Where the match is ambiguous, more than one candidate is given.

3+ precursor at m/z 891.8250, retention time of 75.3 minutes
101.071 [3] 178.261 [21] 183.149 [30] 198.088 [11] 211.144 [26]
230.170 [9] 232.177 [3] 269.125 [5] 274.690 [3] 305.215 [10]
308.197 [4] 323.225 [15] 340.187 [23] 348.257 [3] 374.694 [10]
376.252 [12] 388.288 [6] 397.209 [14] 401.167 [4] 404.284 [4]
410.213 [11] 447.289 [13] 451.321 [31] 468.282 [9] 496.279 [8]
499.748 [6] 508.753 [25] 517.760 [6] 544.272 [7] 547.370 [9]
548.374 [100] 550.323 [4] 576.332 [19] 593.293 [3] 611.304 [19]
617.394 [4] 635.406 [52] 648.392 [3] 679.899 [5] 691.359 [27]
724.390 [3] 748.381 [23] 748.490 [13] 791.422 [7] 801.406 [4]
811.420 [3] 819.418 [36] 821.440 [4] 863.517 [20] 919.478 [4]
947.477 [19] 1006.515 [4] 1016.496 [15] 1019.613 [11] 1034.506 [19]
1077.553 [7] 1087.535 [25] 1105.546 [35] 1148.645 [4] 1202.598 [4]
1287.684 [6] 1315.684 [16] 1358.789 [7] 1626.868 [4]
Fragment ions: 451.321: y1 +K[TMTpro] | 548.374: y2 +P | 274.690: y2^2+ | 635.406: y3 +S | 748.490: y4 +I | 863.517: y5 +D | 1019.613: y7 +GV | 1148.645: y8 +E | 1358.789: y10 +PL | 679.899: y10^2+ | 376.252: b1 +[TMTpro]-A | 447.289: b2 +A | 576.332: b3 +E | 691.359: b4 +N[Deamidated] | 748.381: b5 +G | 819.418: b6 +A | 947.477: b7 +Q | 1034.506: b8 +S | 1105.546: b9 +A | 1202.598: b10 +P | 1315.684: b11 +L | 617.394: y3-H2O | 801.406: b6-H2O | 1016.496: b8-H2O | 1087.535: b9-H2O | 348.257: a1 | 791.422: a6 | 919.478: a7 | 1006.515: a8 | 1077.553: a9 | 1287.684: a11 | 183.149: int PL-CO | 211.144: int PL | 308.197: int PLP | 340.187: int PLE | 397.209: int PLEG | 401.167: int EGVD | 496.279: int PLEGV | 550.323: int PLPLE | 611.304: int PLEGVD | 101.071: Imm-Q | 305.215: tag ion
Candidate: [TMTpro]-AAEN[Deamidated]GAQSAPLPLEGVDISPK[TMTpro]
Estimated probability: 99%
Monoisotopic mass: 2672.4518 Da
Error: +0.5 ppm
Matched intensity: 80%
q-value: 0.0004
From protein: Peptidyl-prolyl cis-trans isomerase FKBP4 (Fkbp4, P30416)
Protein positions: 8-28
Observed mass: 2672.453 Da
Order not fixed by the main ion series: P12-L13, G15-V16

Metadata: The biological material was derived from Mus musculus. Sample details: material: heart. The sample was digested using trypsin. Spectra were recorded on Orbitrap Fusion Lumos using HCD fragmentation.